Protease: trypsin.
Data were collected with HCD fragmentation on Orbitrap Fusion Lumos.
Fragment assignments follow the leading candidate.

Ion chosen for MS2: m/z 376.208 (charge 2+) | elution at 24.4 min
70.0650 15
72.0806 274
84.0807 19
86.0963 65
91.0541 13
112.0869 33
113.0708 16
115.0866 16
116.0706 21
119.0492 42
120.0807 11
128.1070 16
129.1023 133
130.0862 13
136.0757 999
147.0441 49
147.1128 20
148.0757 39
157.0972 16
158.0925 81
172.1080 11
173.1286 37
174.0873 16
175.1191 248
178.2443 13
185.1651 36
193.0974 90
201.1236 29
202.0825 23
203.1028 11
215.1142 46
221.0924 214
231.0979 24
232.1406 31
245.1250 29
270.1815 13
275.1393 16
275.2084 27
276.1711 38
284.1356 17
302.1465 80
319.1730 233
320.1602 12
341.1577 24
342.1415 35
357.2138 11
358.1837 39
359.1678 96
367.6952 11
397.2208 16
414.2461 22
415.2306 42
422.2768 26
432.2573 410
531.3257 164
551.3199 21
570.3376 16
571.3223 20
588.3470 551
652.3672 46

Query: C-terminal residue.
Residue: arginine (R).

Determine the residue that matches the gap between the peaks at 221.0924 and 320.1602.
The difference is 99.0678, which corresponds to valine (V), residue mass 99.0684.

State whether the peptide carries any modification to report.
No, nothing to report.

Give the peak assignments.
175.1191 is y1 +R, 232.1406 is y2 +G, 319.1730 is y3 +S, 432.2573 is y4 +L, 531.3257 is y5 +V, 588.3470 is y6 +G, 221.0924 is b2 +YG, 320.1602 is b3 +V, 158.0925 is y1-NH3, 215.1142 is y2-NH3, 414.2461 is y4-H2O, 570.3376 is y6-H2O, 571.3223 is y6-NH3, 302.1465 is b3-H2O, 415.2306 is b4-H2O, 193.0974 is a2, 367.6952 is prec-NH3++, 129.1023 is int(GV-CO), 157.0972 is int(GV), 173.1286 is int(LS-CO), 201.1236 is int(LS), 270.1815 is int(GVL), 357.2138 is int(GVLS), 72.0806 is imm V, 86.0963 is imm L/I, 112.0869 is imm R-NH3, 136.0757 is imm Y

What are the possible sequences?
YGVLSGR
Estimated confidence: 0.99
Could also be: nothing close

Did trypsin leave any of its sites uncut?
Missed sites: 0.

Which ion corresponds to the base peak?
m/z 136.0757 represents imm Y, namely the immonium ion of tyrosine.

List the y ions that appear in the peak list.
y1, y2, y3, y4, y5 and y6.

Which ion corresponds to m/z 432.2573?
The peak at m/z 432.2573 is y4: the last 4 residues (LSGR), charge 1+.